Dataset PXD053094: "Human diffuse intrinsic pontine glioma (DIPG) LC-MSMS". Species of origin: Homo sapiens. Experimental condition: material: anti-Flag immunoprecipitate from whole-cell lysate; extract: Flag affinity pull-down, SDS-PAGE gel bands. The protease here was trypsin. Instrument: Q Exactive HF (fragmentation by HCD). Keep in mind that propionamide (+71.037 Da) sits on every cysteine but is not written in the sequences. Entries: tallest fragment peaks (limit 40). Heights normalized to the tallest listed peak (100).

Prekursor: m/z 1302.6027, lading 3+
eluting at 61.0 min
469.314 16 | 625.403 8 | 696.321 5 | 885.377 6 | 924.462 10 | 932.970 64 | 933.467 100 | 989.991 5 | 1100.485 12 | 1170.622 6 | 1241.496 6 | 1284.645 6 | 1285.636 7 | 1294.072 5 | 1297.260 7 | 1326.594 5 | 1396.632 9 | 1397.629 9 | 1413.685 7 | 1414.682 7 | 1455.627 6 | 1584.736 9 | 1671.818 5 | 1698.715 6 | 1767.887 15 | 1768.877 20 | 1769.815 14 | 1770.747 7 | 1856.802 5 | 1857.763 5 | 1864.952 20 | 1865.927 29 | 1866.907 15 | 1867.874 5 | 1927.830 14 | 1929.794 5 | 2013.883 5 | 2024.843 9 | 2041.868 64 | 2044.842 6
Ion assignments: {"469.314": "y4", "625.403": "y6", "1284.645": "y12", "1413.685": "y13", "1767.887": "y17", "1864.952": "y18", "932.970": "y18++", "989.991": "y19++", "1100.485": "b9", "1326.594": "b11", "1455.627": "b12", "1698.715": "b14", "885.377": "b15++", "1856.802": "b16", "1927.830": "b17", "2041.868": "b18", "924.462": "y18-NH3++", "2024.843": "b18-NH3", "933.467": "y18++ isotope", "1414.682": "y13 isotope", "1768.877": "y17 isotope"}
Proposed sequence: DLDENEVERPEEENASANPPSGIEDETAENGVPKPK
Certainty: probable, 90%
Chemical formula: C161H253N45O68; Explained intensity: 71%; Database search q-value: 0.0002; Source protein: Pre-mRNA 3'-end-processing factor FIP1 (FIP1L1, Q6UN15); Residues: 42-77; Taxon: Homo sapiens; Measured neutral mass: 3904.786 Da; Residues whose order the peaks leave open: D1-R9, P10-E11, E13-N14, P20-I23, D25-N30, G31-V32, P33-K36